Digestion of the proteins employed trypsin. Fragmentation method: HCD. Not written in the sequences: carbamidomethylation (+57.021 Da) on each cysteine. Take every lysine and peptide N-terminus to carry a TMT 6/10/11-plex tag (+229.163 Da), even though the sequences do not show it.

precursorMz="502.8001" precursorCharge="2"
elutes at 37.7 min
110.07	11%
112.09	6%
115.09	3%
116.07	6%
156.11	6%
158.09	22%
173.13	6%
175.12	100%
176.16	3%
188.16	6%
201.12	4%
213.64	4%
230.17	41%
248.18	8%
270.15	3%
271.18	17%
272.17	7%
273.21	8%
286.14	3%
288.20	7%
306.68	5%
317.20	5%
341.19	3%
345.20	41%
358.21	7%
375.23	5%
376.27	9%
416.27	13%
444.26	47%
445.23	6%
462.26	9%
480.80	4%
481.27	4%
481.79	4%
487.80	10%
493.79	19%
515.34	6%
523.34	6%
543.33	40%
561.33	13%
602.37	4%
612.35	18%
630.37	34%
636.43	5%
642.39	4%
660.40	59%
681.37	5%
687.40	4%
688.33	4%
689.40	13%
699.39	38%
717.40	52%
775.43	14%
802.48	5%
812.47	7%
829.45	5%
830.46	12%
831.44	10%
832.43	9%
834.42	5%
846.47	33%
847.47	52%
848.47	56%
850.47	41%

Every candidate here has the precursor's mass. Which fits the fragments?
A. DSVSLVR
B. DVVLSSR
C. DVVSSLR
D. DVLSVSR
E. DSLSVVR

(C)
The number of matched b and y ions is 3 for A, 7 for B, 11 for C, 5 for D and 3 for E.

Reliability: strong
Could also be: DVVSSIR (very weak)
Ion assignments (first sequence): Imm-R-NH3 = 112.09; y1-NH3 = 158.09; int. SL-CO = 173.13; y1 = 175.12; int. SL = 201.12; intact tag = 230.17; y2-NH3 = 271.18; y2 = 288.20; a1 = 317.20; b1 = 345.20; y3-NH3 = 358.21; y3 = 375.23; a2 = 416.27; b2 = 444.26; y4 = 462.26; precursor-H2O++ = 493.79; a3 = 515.34; b3 = 543.33; y5 = 561.33; a4 = 602.37; b4-H2O = 612.35; b4 = 630.37; y6-H2O = 642.39; y6 = 660.40; a5 = 689.40; b5-H2O = 699.39; b5 = 717.40; b6-H2O = 812.47